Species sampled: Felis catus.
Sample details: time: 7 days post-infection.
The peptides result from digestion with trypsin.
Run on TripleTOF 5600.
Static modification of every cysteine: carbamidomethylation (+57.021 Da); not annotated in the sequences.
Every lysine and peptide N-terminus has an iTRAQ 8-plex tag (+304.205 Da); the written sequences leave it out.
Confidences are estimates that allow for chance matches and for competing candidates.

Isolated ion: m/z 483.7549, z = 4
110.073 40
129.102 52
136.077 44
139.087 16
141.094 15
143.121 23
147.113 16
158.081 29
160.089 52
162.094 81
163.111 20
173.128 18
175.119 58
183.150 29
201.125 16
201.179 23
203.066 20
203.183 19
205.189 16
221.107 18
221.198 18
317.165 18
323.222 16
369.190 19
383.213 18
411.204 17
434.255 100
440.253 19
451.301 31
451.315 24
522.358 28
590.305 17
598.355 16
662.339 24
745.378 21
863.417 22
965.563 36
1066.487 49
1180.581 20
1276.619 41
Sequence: EPMTVSSDQMAK (90%)
Modifications: only the fixed ones
Formula: C67[13C]14H138N20[15N]2O27S2
Monoisotopic mass: 1930.9954 Da
Error: -2.5 ppm
Cleavages seen: 4 of 11
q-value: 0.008
Protein's organism: Felis catus
Fragment annotation: 434.255 = b1+; 451.315 = y1+; 522.358 = y2+; 662.339 = b3+; 745.378 = b4-H2O+